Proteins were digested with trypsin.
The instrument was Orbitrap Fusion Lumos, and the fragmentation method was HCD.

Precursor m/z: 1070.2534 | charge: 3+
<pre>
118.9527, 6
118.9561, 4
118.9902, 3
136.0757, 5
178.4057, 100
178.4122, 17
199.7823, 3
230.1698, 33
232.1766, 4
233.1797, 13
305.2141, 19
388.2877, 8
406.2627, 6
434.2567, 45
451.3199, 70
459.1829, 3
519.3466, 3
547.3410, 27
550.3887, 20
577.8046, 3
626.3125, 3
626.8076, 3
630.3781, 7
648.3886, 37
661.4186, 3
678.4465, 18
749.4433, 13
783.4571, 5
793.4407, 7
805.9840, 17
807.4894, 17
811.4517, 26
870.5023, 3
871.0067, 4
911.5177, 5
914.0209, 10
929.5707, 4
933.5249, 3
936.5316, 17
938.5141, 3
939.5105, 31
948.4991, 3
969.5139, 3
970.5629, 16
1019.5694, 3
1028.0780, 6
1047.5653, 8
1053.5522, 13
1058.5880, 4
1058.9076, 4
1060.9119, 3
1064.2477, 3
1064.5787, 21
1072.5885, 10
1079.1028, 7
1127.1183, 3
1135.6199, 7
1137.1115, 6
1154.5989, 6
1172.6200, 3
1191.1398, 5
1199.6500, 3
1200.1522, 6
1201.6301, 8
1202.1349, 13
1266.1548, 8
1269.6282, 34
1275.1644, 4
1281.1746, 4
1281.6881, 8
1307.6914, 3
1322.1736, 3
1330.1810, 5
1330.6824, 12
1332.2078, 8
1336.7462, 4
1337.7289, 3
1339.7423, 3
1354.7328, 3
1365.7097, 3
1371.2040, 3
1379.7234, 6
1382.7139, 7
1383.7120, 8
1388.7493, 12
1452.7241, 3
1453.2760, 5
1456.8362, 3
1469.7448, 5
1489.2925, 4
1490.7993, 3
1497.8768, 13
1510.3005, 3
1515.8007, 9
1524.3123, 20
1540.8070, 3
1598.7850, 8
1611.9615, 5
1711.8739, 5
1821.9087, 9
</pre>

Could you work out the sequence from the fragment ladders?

Precursor at m/z 1070.2534 and 3+, hence neutral mass 3207.738 Da.

y series, C-terminal end first, starting from the mass of water plus a proton (19.018):
y1 451.3199: +432.3021 = K(+304.21)
y2 550.3887: +99.0688 = V
y3 678.4465: +128.0578 = Q
y4 807.4894: +129.0429 = E
y5 936.5316: +129.0422 = E
y7 1497.8768: +561.3452 = a gap that could be E + K(+304.21)
Delta (MH+ - last y): 1710.87 = an unassigned stretch

b ladder as read from the N-terminus, with a proton (1.007) as the base:
b1 434.2567: +433.2494 = E with the terminal +304.21
b2 547.3410: +113.0843 = L/I
b3 648.3886: +101.0476 = T
b4 811.4517: +163.0631 = Y
b5 939.5105: +128.0588 = Q
b6 1053.5522: +114.0417 = N
b7 1154.5989: +101.0467 = T
b8 1269.6282: +115.0293 = D
b9 1382.7139: +113.0857 = L/I
b10 1469.7448: +87.0309 = S
b11 1598.7850: +129.0402 = E
b12 1711.8739: +113.0889 = L/I

What the steps support is [TMTpro]-ELTYQNTDLSEL[561.3452]EEQVK[TMTpro]; they leave the rest open. Any L could be I.

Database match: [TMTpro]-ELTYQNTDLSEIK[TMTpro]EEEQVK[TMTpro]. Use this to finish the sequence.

K[TMTpro]E weighs 561.345, for the gap of 561.3452.
The whole peptide comes to 3207.733 Da, against 3207.738 measured.

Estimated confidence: 99%
Ions assigned: 451.32 (y1+) | 550.39 (y2+) | 678.45 (y3+) | 807.49 (y4+) | 936.53 (y5+) | 1497.88 (y7+) | 749.44 (y7++) | 805.98 (y8++) | 870.50 (y9++) | 914.02 (y10++) | 970.56 (y11++) | 1028.08 (y12++) | 1135.62 (y14++) | 1199.65 (y15++) | 1281.17 (y16++) | 434.26 (b1+) | 547.34 (b2+) | 648.39 (b3+) | 811.45 (b4+) | 939.51 (b5+) | 1053.55 (b6+) | 1154.60 (b7+) | 1269.63 (b8+) | 1382.71 (b9+) | 1469.74 (b10+) | 1598.79 (b11+) | 1711.87 (b12+) | 1072.59 (b13++) | 1137.11 (b14++) | 1201.63 (b15++) | 1266.15 (b16++) | 1330.18 (b17++) | 1379.72 (b18++) | 661.42 (y3-NH3+) | 1047.57 (y6-H2O+) | 1019.57 (y12-NH3++) | 1127.12 (y14-NH3++) | 1191.14 (y15-NH3++) | 630.38 (b3-H2O+) | 793.44 (b4-H2O+) | 1452.72 (b10-NH3+) | 1371.20 (b18-NH3++) | 406.26 (a1+) | 519.35 (a2+) | 783.46 (a4+) | 911.52 (a5+) | 1064.25 (parent-H2O+++) | 1064.58 (parent-NH3+++) | 459.18 (internal QNTD) | 136.08 (immonium Y) | 305.21 (cleaved tag) | 871.01 (y9++ M+1) | 1200.15 (y15++ M+1) | 1202.13 (b15++ M+1) | 1330.68 (b17++ M+1) | 1383.71 (b9+ M+1)